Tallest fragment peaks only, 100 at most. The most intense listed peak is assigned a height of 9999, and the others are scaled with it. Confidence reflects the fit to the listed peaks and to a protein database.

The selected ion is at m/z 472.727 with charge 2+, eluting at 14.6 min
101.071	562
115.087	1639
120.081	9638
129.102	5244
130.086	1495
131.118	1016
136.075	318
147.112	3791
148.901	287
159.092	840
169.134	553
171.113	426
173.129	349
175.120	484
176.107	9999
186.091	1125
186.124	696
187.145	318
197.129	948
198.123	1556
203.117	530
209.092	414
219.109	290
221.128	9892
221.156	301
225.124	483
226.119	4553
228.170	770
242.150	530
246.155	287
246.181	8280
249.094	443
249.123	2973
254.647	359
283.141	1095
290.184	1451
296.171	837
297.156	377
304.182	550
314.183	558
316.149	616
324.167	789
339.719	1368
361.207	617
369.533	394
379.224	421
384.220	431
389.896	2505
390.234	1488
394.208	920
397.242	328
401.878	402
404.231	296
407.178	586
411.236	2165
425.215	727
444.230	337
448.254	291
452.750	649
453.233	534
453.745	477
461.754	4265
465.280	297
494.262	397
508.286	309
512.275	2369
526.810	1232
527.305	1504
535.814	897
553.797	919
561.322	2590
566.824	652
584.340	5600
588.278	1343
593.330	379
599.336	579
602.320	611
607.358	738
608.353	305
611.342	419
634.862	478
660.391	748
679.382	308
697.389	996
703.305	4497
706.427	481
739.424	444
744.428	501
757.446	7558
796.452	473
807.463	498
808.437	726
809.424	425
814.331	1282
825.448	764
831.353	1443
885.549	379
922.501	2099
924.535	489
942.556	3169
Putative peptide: LQDYSYR 90%
PTMs: none | Elemental formula: C42H61N11O14 | Explained intensity: 7% | Backbone bonds with an ion: 4 of 6 | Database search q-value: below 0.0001 | Measured neutral mass: 943.439 Da | Order not fixed by the main ion series: L1-Q2, S5-Y6
Fragment ions: 175.120 = y1 | 425.215 = y3 | 588.278 = y4 | 703.305 = y5 | 242.150 = b2 | 814.331 = y6-17 | 407.178 = y6-18^2 | 225.124 = b2-17 | 101.071 = imm. Q | 136.075 = imm. Y
Likely co-fragmented peptide: FTPQGKPVVTDVK, 3+, precursor 472.60. Ions: 147.112 = y1 | 246.181 = y2 | 249.123 = b2 | 361.207 = y3 | 561.322 = y5 | 660.391 = y6 | 757.446 = y7 | 942.556 = y9

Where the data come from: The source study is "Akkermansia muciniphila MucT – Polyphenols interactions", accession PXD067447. Organism(s): Akkermansia muciniphila ATCC BAA-835. Sample conditions: strain: MucT (ATCC BAA-835); material: cells; medium: basal medium; treatment: vehicle control; time: 21 h. Protease used: trypsin. MS instrument: Orbitrap Exploris 480 | fragmentation: HCD.